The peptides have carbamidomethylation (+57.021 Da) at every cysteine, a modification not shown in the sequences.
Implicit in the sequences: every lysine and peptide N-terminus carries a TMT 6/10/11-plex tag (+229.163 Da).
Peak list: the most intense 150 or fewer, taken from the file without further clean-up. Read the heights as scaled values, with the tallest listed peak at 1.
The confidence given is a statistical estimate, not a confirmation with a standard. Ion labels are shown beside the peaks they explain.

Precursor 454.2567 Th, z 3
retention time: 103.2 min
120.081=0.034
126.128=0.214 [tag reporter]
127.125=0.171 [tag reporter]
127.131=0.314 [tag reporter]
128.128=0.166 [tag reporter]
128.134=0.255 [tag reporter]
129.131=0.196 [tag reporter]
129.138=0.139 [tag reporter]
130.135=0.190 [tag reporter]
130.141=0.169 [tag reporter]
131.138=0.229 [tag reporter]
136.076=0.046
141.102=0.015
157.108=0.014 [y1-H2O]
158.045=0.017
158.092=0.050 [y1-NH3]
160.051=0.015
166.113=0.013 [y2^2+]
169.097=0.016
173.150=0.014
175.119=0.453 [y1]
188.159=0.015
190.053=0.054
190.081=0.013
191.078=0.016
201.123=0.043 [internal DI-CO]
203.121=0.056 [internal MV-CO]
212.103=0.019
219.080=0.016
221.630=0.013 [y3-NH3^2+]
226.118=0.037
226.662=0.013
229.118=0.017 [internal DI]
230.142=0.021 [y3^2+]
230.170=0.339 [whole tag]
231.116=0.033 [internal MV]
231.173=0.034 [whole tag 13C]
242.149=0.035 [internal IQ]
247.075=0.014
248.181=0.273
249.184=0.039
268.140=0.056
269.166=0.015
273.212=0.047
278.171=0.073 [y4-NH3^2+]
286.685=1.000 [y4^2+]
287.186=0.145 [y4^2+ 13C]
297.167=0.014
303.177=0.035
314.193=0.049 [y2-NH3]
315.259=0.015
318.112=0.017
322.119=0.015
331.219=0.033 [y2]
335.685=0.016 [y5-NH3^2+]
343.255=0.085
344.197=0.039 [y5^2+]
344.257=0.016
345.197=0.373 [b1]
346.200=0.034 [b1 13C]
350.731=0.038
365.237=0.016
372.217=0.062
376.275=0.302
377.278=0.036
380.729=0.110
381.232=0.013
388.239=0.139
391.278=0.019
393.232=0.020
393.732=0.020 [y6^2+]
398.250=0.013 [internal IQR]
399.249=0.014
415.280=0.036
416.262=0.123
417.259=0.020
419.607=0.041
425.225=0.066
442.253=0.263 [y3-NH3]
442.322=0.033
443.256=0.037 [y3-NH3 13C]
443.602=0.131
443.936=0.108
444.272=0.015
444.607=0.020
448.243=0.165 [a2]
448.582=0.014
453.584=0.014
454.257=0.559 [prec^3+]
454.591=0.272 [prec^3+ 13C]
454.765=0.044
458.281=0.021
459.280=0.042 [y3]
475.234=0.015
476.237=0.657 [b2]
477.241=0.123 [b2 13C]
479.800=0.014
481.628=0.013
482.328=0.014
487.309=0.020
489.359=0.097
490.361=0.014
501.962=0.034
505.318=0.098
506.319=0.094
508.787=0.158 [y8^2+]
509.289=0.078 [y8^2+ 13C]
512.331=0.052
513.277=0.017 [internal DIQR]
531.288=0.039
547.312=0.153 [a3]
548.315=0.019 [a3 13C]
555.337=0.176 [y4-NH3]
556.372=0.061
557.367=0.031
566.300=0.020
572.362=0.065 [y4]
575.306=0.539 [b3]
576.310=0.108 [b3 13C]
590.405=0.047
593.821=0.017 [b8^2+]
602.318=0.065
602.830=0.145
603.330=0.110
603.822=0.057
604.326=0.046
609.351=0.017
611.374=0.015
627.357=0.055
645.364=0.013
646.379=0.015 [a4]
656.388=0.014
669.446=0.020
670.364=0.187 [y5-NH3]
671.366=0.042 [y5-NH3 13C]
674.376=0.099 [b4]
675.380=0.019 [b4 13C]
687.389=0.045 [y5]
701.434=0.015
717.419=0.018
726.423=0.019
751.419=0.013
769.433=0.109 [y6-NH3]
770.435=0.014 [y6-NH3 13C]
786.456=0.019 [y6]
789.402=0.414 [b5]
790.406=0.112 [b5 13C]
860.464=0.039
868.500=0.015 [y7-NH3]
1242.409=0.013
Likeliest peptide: DMVVDIQRR
Est. probability: 0.99
Theoretical neutral mass: 1359.7496 Da | Precursor error: -0.9 ppm | Organism: Homo sapiens | Neutral mass: 1359.748 Da | Residues the ladder does not order: none

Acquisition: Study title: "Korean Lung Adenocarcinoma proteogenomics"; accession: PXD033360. Sample from Homo sapiens. Proteogenomic study of lung adenocarcinoma in never-smokers lacking EGFR and ALK alterations, integrating genome, transcriptome and TMT-based proteome and phosphoproteome of tumors and adjacent normal tissue. Tumors were classified into proliferation, immune, angiogenesis and metabolism subgroups with distinct outcomes. Each run is one high-pH fraction of a TMT 10-plex set mixing several patients' samples. The digesting enzyme was trypsin. Instrument: Q Exactive, HCD.